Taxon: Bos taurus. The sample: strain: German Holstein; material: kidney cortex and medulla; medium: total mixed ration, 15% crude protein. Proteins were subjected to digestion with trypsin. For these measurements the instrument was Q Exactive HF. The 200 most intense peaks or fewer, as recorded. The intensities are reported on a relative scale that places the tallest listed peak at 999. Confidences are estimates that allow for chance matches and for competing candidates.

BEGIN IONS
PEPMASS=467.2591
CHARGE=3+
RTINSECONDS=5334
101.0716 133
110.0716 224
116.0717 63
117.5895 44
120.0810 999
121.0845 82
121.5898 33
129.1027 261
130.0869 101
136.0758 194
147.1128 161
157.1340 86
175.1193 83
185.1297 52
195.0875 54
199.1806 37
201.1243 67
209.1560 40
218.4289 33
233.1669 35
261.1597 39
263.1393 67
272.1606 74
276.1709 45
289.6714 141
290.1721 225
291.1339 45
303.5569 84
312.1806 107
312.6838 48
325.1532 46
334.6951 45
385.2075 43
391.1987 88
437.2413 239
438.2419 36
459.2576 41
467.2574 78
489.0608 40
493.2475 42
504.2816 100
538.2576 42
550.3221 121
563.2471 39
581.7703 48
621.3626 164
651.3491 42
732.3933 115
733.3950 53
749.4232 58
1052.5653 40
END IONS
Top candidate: FKDIFQAIFE(me)K - 90%
PTMs: methylation on E10 | Precursor mass error: +0.5 ppm | Matched intensity: 68% | Bond coverage: 9 of 10 | Taxon: Bos taurus | Observed mass: 1398.755 Da
Peak identities: [(101.0716, "imm. Q"), (120.0810, "imm. F"), (121.0845, "imm. F M+1"), (129.1027, "y1-H2O"), (130.0869, "y1-NH3"), (147.1128, "y1"), (157.1340, "internal AI-CO"), (185.1297, "internal AI"), (233.1669, "internal IF-CO"), (261.1597, "internal IF"), (263.1393, "internal FE(me)-CO"), (272.1606, "y2-H2O"), (276.1709, "b2"), (290.1721, "y2"), (291.1339, "internal FE(me)"), (391.1987, "b3"), (437.2413, "y3"), (438.2419, "y3 M+1"), (467.2574, "parent+++"), (504.2816, "b4"), (550.3221, "y4"), (621.3626, "y5"), (651.3491, "b5"), (732.3933, "y6-NH3"), (733.3950, "y6-NH3 M+1"), (749.4232, "y6")]